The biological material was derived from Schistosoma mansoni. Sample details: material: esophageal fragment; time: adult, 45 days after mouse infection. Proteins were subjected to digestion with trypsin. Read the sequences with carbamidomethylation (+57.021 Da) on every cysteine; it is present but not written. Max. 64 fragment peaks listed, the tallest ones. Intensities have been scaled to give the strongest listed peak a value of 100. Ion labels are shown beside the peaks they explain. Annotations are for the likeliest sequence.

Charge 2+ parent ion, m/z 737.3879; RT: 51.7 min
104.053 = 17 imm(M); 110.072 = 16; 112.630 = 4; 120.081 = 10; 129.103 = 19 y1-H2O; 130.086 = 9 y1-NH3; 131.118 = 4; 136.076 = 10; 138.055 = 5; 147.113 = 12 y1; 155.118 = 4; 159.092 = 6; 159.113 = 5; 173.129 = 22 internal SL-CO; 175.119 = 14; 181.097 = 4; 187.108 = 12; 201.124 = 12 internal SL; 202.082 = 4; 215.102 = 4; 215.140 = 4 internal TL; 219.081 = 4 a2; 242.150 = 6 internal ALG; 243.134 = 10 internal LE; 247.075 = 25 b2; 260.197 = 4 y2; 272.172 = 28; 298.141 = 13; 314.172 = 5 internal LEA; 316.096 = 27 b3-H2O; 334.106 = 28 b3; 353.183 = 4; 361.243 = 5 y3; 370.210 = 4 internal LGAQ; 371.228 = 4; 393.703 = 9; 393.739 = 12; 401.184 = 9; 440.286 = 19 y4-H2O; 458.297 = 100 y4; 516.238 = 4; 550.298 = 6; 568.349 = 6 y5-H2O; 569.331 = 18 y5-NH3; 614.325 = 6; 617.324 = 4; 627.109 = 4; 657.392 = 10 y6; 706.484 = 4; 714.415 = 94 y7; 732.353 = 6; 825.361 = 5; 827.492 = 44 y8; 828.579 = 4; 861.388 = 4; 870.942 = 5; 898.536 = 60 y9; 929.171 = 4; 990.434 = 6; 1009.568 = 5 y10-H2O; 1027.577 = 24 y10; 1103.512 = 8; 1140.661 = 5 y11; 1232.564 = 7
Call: MDSLEALGAQPTLK
Conf.: 99%
Also possible: nothing close
Modified residues: none
Elemental formula: C63H108N16O22S
Monoisotopic mass: 1472.7545 Da
Mass error: +4.6 ppm
Share of listed intensity explained: 70%
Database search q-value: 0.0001
Measured neutral mass: 1472.761 Da
Residues whose order the peaks leave open: M1-D2, A9-Q10